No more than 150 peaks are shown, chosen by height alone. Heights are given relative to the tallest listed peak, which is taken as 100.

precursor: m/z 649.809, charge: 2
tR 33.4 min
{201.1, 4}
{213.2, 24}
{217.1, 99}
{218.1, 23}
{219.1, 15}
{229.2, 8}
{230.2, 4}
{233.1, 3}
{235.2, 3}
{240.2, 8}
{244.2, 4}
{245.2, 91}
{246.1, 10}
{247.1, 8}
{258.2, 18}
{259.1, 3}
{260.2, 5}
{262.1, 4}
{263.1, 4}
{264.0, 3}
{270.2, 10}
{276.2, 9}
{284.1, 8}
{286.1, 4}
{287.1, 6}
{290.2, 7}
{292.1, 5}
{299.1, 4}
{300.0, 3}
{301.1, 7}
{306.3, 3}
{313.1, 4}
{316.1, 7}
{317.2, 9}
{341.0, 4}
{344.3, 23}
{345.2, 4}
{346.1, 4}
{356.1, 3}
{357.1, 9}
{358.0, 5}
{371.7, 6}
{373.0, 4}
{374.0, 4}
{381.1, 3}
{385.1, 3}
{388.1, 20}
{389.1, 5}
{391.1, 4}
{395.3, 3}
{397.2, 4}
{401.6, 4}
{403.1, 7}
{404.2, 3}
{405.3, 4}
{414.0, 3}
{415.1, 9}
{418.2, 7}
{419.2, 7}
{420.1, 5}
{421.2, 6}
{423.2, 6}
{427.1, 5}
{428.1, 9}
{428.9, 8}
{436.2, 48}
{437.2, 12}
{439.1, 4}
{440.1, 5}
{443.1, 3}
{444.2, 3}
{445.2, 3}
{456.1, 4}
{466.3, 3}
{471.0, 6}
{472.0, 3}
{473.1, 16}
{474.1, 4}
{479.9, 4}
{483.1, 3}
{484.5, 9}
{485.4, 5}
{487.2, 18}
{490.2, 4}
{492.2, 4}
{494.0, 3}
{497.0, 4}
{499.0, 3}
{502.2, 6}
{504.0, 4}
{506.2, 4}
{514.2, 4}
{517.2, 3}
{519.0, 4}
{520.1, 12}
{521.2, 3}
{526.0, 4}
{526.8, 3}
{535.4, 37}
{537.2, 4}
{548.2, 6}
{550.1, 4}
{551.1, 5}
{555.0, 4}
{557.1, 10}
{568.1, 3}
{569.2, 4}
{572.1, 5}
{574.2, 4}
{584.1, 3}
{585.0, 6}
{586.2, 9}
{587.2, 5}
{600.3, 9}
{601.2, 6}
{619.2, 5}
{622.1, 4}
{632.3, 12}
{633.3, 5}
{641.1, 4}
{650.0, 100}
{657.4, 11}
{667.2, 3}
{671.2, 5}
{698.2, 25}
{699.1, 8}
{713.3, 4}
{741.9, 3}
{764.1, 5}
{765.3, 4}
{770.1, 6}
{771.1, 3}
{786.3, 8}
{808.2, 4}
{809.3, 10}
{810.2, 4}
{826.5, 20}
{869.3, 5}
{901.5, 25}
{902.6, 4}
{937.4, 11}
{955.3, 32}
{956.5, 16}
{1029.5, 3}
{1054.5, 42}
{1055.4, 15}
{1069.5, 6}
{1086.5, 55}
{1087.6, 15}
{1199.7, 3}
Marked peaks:
217.1,a2
245.2,b2
436.2,y3
1054.5,y8
535.4,y4
955.3,y7
698.2,y5
344.3,b3
826.5,y6
258.2,y2-H2O
473.1,b4
1055.4,y8 M+1
437.2,y3 M+1
937.4,y7-H2O
809.3,y6-NH3
276.2,y2
699.1,y5 M+1
474.1,b4 M+1
810.2,y6-NH3 M+1
Matches:
* PFVEQYVC(+57.02)EK (prob. 99%)
PTMs: carbamidomethylation on C8; Calculated monoisotopic mass: 1297.6013 Da; Explained intensity: 36%; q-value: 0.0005; Protein's organism: Bacillus subtilis; Specificity: one end was not made by the enzyme

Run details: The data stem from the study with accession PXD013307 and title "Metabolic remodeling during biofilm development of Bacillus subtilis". The material is from Bacillus subtilis subsp. subtilis NCIB 3610 = ATCC 6051 = DSM 10. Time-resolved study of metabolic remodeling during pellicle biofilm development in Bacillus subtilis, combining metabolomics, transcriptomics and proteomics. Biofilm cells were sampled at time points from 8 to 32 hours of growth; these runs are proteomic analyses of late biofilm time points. Experimental condition: strain: NCIB 3610; material: pellicle biofilm cells; time: 32 h. Peptides were generated by digestion with trypsin. Acquired with HCD fragmentation. The fragment scans are low resolution (about ±0.5 m/z).